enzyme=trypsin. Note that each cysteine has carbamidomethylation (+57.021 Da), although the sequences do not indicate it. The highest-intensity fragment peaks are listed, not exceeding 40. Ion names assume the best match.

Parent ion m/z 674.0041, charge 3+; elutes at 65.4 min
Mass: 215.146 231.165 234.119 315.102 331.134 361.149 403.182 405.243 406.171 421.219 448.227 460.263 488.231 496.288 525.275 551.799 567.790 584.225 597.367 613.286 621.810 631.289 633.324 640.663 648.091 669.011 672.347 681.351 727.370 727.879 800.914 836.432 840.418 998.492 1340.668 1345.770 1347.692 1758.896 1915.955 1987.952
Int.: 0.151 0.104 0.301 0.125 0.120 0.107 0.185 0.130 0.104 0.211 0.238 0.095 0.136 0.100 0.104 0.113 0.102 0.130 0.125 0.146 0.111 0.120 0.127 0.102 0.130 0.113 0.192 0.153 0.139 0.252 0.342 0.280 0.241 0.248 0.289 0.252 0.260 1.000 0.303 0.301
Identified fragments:
840.418 y8
998.492 y10
1340.668 y13
727.370 y14++
800.914 y15++
836.432 y16++
1758.896 y17
331.134 b3-H2O
234.119 a2
Sequence: NFSAFIVDKGTPGFSFGTK (high, 90%)
Calculated mass: 2019.0102 Da | Matched intensity: 38% | Measured neutral mass: 2018.990 Da | Stretches of unproven order: N1-F2, V7-K9, G10-T11, P12-K19